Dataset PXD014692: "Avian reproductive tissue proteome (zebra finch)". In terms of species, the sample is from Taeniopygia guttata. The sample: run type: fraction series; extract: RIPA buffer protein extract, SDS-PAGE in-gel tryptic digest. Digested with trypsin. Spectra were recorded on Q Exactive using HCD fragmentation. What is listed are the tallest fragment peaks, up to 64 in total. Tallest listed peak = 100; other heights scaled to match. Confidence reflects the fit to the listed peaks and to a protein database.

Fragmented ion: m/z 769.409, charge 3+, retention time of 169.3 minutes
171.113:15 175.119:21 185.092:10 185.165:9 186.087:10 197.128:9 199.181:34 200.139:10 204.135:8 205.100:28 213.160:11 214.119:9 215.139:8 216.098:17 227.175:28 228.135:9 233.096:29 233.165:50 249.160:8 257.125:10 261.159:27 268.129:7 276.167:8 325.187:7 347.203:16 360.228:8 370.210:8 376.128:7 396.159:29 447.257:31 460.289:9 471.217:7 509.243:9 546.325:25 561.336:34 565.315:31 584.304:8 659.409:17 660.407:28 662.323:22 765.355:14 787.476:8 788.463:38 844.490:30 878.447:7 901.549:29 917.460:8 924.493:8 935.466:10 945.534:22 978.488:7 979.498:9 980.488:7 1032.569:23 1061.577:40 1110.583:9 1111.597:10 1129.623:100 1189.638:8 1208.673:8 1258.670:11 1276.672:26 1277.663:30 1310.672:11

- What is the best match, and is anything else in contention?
  TMYIAGQIGLEPSTGQLVSGGVK
Posterior probability: 99%
Lower-ranked matches: -

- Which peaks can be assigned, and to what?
  a2 at 205.100, int(GGV) at 214.119, b2 at 233.096, int(AGQ) at 257.125, y4 at 360.228, int(IAGQ) at 370.210, b3 at 396.159, y5 at 447.257, int(PSTGQ) at 471.217, b4 at 509.243, y6 at 546.325, y12^2+ at 565.315, int(PSTGQL) at 584.304, y7 at 659.409, b7 at 765.355, y8 at 787.476, y9 at 844.490, b8 at 878.447, b9-H2O at 917.460, b9 at 935.466, y10 at 945.534, y11 at 1032.569, y12 at 1129.623, y13 at 1258.670

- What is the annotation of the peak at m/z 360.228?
  Peak m/z 360.228 -> y4: the last 4 residues (GGVK), charge 1+.

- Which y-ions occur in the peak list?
  y4, y5, y6, y7, y8, y9, y10, y11, y12 and y13.

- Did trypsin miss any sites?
  It has none.

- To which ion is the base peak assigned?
  Peak m/z 1129.623 -> y12: the last 12 residues (PSTGQLVSGGVK), charge 1+.